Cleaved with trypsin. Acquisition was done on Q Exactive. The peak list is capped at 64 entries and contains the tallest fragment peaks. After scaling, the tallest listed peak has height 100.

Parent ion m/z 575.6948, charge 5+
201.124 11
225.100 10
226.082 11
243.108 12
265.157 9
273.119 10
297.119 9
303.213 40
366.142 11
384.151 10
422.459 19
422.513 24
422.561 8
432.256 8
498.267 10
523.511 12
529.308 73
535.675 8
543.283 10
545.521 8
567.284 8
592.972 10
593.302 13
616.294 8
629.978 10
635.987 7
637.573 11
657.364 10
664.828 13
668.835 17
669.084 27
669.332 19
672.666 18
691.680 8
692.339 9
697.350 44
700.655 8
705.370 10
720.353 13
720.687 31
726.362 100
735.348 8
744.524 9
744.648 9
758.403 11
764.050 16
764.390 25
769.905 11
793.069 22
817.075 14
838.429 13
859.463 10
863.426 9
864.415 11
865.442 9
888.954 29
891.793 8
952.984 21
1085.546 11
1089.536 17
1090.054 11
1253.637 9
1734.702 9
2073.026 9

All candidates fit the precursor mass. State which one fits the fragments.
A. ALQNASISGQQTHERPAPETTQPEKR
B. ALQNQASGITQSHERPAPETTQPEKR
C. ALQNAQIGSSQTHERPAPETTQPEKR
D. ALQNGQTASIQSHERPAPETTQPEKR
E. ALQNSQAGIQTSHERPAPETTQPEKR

ALQNASISGQQTHERPAPETTQPEKR, choice A. In terms of matched b and y ions, the counts are 23 for A, 15 for B, 20 for C, 15 for D and 15 for E.

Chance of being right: 99%
Peaks accounted for:
201.124 → SI internal
243.108 → QN internal
265.157 → y4++
273.119 → NAS internal
303.213 → y2
432.256 → y3
498.267 → b5
529.308 → y4
543.283 → y9++
567.284 → b6-H2O
592.972 → y15+++
593.302 → y15+++ isotope
657.364 → y5
668.835 → b13++
669.332 → b13++ isotope
672.666 → b19+++
697.350 → y18+++
705.370 → y12++
726.362 → y19+++
758.403 → y6
764.050 → y20+++
764.390 → y20+++ isotope
769.905 → y13++
793.069 → y21+++
838.429 → y14++
859.463 → y7
888.954 → y15++
952.984 → y16++
1085.546 → y9
1253.637 → y11
2073.026 → y18-NH3